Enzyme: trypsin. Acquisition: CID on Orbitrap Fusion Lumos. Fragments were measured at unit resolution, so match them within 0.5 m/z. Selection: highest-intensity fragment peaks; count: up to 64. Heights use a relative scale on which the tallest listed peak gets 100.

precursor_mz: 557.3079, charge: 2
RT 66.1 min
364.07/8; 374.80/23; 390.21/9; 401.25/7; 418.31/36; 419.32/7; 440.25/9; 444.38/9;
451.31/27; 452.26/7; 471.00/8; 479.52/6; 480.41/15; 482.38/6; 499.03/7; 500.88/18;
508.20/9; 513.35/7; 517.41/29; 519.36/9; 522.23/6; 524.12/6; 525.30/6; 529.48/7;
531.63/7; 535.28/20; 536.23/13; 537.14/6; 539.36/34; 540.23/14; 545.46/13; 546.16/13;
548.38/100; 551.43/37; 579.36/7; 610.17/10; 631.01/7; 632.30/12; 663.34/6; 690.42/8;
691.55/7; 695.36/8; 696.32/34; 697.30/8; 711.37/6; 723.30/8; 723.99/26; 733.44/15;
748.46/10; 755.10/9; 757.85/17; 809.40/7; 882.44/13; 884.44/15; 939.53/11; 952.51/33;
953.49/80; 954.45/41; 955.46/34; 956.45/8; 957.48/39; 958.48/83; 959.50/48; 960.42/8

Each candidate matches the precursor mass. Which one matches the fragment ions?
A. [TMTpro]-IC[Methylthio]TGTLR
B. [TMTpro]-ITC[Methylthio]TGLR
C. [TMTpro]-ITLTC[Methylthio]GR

It is C, [TMTpro]-ITLTC[Methylthio]GR.

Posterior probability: 95%
Ions assigned: 482.38 (y4), 696.32 (y6), 418.31 (b1), 519.36 (b2), 632.30 (b3), 733.44 (b4), 882.44 (b5), 939.53 (b6), 364.07 (y3-NH3), 390.21 (a1), 548.38 (prec-H2O 2+), 419.32 (b1 isotope), 697.30 (y6 isotope)